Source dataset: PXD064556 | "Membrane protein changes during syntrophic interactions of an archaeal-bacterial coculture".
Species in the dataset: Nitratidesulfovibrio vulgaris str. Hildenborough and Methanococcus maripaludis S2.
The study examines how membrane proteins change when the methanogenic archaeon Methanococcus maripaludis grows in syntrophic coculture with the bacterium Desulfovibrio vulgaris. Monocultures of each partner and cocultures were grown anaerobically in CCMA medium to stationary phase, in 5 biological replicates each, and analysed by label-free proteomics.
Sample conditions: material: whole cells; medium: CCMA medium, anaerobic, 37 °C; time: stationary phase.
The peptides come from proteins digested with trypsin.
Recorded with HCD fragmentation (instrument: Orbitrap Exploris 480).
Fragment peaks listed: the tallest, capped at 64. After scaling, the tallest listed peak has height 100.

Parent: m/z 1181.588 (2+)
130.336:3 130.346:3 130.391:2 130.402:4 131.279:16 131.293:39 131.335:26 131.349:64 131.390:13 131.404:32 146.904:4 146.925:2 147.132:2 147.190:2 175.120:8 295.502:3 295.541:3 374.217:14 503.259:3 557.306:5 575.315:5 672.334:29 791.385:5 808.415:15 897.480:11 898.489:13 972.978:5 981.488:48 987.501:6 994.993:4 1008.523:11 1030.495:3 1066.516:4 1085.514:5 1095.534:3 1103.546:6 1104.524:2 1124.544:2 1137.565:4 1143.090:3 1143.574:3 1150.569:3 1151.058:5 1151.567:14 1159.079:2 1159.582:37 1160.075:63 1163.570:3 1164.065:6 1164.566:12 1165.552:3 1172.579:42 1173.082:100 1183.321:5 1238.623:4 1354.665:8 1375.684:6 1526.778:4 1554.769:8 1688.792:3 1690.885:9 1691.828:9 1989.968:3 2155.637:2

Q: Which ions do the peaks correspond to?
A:
1173.08,p-17^2
981.49,y18^2
1172.58,p-18^2
672.33,b6
808.42,y8
374.22,y4
1008.52,y10
175.12,y1
1554.77,b14
1354.67,b12
1375.68,y13
987.50,b9
972.98,y18-17^2
557.31,b5
791.39,y8-17
1085.51,b21-18^2
1137.57,y11
1238.62,y12
1526.78,a14
994.99,b18^2
1030.50,b19^2
1095.53,y20^2
503.26,y5
1124.54,b10

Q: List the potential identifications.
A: TALDRDALMHTETVPAHEAAGR [0.99]